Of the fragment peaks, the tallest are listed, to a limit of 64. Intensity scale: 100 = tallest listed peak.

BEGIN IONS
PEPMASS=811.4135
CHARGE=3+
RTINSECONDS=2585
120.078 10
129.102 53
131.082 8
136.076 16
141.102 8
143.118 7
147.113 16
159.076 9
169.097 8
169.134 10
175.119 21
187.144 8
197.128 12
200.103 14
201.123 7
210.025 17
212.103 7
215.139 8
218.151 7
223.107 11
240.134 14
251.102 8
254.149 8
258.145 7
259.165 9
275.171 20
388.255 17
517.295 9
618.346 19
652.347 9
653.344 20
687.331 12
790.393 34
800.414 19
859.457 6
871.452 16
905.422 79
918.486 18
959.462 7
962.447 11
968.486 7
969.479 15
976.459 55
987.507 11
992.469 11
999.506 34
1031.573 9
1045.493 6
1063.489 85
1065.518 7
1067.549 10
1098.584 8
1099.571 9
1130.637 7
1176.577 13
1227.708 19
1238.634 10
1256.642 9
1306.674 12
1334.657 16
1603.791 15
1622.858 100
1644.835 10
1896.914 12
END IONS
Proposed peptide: KVTSNEEIAQVGTISAN(deam)GDAEIGK
P(correct): 20%
Alternatives: KVTSNEEIAQVGITSAN(deam)GDAEIGK, probability 5%; something unlisted, probability 75%
Fragment assignments (top candidate):
129.102	y1-H2O
147.113	y1
517.295	y5
962.447	y10
1176.577	y12
1238.634	b12-H2O
1256.642	b12
1644.835	y17

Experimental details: Proteolysis: trypsin. Analysis was carried out on Q Exactive.